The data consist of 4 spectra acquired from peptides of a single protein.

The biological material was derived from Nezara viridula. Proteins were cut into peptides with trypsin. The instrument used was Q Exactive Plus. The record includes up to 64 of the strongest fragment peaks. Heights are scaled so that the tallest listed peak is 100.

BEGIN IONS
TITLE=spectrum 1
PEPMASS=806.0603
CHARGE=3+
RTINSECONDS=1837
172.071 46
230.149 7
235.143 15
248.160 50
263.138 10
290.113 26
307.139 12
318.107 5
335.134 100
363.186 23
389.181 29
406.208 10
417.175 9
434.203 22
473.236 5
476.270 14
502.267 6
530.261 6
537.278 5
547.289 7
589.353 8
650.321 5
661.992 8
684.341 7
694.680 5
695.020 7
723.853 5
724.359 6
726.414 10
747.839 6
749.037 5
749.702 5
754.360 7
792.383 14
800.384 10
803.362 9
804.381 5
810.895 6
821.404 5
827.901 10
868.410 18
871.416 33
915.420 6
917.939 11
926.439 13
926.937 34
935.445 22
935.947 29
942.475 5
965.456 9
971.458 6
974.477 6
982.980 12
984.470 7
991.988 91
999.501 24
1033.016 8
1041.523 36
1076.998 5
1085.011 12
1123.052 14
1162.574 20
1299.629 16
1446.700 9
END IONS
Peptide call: GNYVLQSAHFHYGSEHLIDTK
Chance of being right: 99%
Peak identities:
248.160 → y2
363.186 → y3
476.270 → y4
589.353 → y5
726.414 → y6
999.501 → y9
1162.574 → y10
1299.629 → y11
650.321 → y11^2
1446.700 → y12
723.853 → y12^2
792.383 → y13^2
827.901 → y14^2
871.416 → y15^2
935.445 → y16^2
991.988 → y17^2
1041.523 → y18^2
694.680 → y18^3
1123.052 → y19^2
749.037 → y19^3
172.071 → b2
335.134 → b3
434.203 → b4
547.289 → b5
1085.011 → b19^2
230.149 → y2-H2O
926.439 → y16-H2O^2
926.937 → y16-NH3^2
982.980 → y17-H2O^2
1033.016 → y18-NH3^2
318.107 → b3-NH3
417.175 → b4-NH3
530.261 → b5-NH3
307.139 → a3
406.208 → a4
800.384 → prec-NH3^3
235.143 → int YV-CO
263.138 → int YV
695.020 → y18^3 isotope
724.359 → y12^2 isotope
935.947 → y16^2 isotope

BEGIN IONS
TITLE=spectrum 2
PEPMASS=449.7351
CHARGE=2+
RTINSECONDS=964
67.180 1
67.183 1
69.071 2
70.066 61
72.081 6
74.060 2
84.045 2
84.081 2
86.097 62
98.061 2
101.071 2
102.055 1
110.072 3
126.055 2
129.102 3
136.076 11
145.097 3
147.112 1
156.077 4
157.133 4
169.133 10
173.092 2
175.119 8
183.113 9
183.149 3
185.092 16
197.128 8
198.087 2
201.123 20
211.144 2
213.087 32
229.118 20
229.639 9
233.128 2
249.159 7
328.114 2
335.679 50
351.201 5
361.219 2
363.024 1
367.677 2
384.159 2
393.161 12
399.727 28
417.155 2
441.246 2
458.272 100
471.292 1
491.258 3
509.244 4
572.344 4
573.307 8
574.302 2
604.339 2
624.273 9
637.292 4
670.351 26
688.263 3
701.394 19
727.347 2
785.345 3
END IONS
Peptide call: IDPDPSVR
Chance of being right: 99%
Peak identities:
175.119 → y1
361.219 → y3
458.272 → y4
229.639 → y4^2
670.351 → y6
335.679 → y6^2
229.118 → b2
441.246 → y4-NH3
201.123 → a2
185.092 → int PS
213.087 → int DP
328.114 → int DPD
70.066 → Imm-P
72.081 → Imm-V
86.097 → Imm-L/I

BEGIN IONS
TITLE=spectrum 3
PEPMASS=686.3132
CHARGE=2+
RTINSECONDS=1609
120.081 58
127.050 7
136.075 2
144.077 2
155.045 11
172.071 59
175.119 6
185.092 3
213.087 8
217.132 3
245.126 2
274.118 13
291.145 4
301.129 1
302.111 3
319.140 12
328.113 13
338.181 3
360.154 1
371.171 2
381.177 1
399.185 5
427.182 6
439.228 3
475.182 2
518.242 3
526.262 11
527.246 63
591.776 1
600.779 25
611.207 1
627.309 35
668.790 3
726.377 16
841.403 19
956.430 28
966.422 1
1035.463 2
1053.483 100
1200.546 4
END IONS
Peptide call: GNFPDDVTSTYR
Chance of being right: 99%
Peak identities:
175.119 → y1
338.181 → y2
439.228 → y3
526.262 → y4
627.309 → y5
726.377 → y6
841.403 → y7
956.430 → y8
1053.483 → y9
527.246 → y9^2
1200.546 → y10
600.779 → y10^2
172.071 → b2
319.140 → b3
1035.463 → y9-H2O
518.242 → y9-H2O^2
591.776 → y10-H2O^2
155.045 → b2-NH3
301.129 → b3-H2O
302.111 → b3-NH3
144.077 → a2
291.145 → a3
185.092 → int PD-CO
213.087 → int PD
217.132 → int FP-CO
245.126 → int FP
328.113 → int PDD
360.154 → int FPD
427.182 → int PDDV
475.182 → int FPDD
120.081 → Imm-F
136.075 → Imm-Y

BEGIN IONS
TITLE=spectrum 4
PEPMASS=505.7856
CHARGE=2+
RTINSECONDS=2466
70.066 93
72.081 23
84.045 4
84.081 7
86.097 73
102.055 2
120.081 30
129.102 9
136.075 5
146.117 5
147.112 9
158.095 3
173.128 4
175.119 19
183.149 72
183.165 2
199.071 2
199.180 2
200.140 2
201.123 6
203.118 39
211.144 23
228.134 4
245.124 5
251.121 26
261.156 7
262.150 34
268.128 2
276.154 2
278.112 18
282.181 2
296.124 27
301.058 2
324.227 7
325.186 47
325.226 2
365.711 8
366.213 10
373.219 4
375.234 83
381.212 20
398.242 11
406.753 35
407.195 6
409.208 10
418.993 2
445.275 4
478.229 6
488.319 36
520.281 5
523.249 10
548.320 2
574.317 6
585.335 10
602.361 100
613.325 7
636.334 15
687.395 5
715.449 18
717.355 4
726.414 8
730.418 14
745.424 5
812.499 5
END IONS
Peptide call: (pyro)-QSPINILSR
Chance of being right: 99%
Peak identities:
175.119 → y1
262.150 → y2
375.234 → y3
488.319 → y4
602.361 → y5
715.449 → y6
812.499 → y7
406.753 → y7^2
199.071 → b2
296.124 → b3
409.208 → b4
523.249 → b5
636.334 → b6
158.095 → y1-NH3
245.124 → y2-NH3
585.335 → y5-NH3
398.242 → y7-NH3^2
278.112 → b3-H2O
84.045 → a1
268.128 → a3
381.212 → a4
173.128 → int LS-CO
183.149 → int PI-CO
200.140 → int IN-CO
201.123 → int LS
211.144 → int PI
228.134 → int IN
325.186 → int PIN
70.066 → Imm-P
86.097 → Imm-L/I

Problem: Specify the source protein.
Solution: Carbonic anhydrase (NEZAVI_LOCUS622, A0A9P0E6A7).

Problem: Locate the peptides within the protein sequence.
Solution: QSPINILSR (41-49), IDPDPSVR (84-91), GNYVLQSAHFHYGSEHLIDTK (101-121), GNFPDDVTSTYR (229-240).

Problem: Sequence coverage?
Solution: Of 274 residues, they cover 50 (18%).